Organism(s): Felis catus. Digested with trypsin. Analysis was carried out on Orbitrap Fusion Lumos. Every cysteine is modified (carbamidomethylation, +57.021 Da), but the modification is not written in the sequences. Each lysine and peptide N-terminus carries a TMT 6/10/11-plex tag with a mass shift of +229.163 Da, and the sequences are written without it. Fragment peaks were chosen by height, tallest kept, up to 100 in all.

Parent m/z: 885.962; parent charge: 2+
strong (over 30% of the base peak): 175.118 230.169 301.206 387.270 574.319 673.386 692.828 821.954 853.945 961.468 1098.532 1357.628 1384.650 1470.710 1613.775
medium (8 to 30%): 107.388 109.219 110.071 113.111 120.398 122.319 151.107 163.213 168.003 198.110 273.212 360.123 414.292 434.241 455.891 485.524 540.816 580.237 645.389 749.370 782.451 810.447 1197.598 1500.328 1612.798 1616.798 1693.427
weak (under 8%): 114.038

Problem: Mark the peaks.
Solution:
- y1 +R, 175.118
- y3 +LV, 387.270
- y8, 961.468
- y9 +H, 1098.532
- y10 +V, 1197.598
- y11 +C, 1357.628
- y12 +L, 1470.710
- b1 +A, 301.206
- b2 +L, 414.292
- b3 +C, 574.319
- b4 +V, 673.386
- b5 +H, 810.447
- b6²⁺ +G, 434.241
- b10, 1384.650
- b10²⁺, 692.828
- b11²⁺ +L, 749.370
- a1, 273.212
- a4, 645.389
- a5, 782.451
- imm H, 110.071
- cleaved tag, 230.169

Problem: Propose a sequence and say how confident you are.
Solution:
* ALCVHGICEDLVR [firm]

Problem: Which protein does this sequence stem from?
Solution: Cubilin (CUBN, A0ABI7YTC7), residues 220 to 232.

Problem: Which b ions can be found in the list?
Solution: b1, b2, b3, b4, b5, b6, b10 and b11.